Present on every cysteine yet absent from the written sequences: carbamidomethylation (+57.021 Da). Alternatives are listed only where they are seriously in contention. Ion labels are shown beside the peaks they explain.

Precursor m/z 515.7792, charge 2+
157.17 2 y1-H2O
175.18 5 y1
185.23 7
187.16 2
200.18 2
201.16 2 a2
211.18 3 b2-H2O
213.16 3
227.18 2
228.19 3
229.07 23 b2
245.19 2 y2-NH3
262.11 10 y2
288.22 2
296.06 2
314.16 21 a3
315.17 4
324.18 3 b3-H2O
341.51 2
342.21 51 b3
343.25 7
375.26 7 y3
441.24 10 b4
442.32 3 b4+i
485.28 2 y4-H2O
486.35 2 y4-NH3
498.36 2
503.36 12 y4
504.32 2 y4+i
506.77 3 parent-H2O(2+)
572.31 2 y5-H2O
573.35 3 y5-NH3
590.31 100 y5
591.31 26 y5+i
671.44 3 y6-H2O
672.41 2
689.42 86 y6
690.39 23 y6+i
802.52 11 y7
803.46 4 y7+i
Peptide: [Formyl]-EALVSQLSR
Confidence: 85%
Also possible: none close
Modifications: formylation on the N-terminus
Molecular formula: C43H75N13O16
Error: -1.6 ppm
Intensity explained: 91%
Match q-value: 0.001
Source protein: Myosin-2 (MYH2, Q9UKX2)
Position in protein: 1301-1309
Measured neutral mass: 1029.544 Da

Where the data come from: Sample: Homo sapiens. The sample: material: skeletal muscle biopsy; clinical group: healthy (no neuromuscular disorder); extract: whole tissue protein lysate, tryptic digest. Protein digestion was performed with trypsin. For these measurements the instrument was Orbitrap Fusion Lumos and fragmentation was done by HCD. The fragment scans are low resolution (about ±0.5 m/z).